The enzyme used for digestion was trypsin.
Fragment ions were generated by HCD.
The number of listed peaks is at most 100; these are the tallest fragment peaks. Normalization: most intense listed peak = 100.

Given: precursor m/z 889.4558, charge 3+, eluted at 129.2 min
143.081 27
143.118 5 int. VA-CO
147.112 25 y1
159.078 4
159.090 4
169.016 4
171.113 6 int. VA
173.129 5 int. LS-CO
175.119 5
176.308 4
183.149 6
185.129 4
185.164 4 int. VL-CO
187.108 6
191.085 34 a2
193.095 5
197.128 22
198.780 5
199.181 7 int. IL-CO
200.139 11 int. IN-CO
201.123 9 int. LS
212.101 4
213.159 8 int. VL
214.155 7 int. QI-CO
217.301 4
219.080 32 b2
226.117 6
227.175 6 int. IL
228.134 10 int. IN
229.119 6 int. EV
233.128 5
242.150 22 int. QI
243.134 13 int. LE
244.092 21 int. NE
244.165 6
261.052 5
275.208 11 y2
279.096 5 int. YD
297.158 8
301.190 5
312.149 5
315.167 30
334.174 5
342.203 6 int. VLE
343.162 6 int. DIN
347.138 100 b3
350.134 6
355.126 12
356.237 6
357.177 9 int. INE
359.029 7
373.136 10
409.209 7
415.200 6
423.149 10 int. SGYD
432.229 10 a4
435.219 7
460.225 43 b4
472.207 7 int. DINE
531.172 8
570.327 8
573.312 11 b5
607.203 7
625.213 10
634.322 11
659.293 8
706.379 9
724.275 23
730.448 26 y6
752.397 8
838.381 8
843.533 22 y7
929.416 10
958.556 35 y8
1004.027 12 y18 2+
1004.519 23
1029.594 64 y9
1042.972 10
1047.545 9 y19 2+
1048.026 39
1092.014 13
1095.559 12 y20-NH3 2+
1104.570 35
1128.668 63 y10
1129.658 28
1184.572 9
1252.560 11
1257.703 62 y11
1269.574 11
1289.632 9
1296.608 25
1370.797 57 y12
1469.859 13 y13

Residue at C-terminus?
The residue is lysine (K).

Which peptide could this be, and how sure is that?
SMQILSGYDSDVLEVADINEIVKK (0.99)

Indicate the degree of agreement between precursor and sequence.
With a calculated m/z of 889.4580, the error comes to -2.4 ppm.

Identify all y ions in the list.
y1, y2, y6, y7, y8, y9, y10, y11, y12, y13, y18 and y19.

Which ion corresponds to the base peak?
The m/z 347.138 peak is b3, meaning the first 3 residues (SMQ), charge 1+.

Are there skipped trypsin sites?
1 missed: after K23.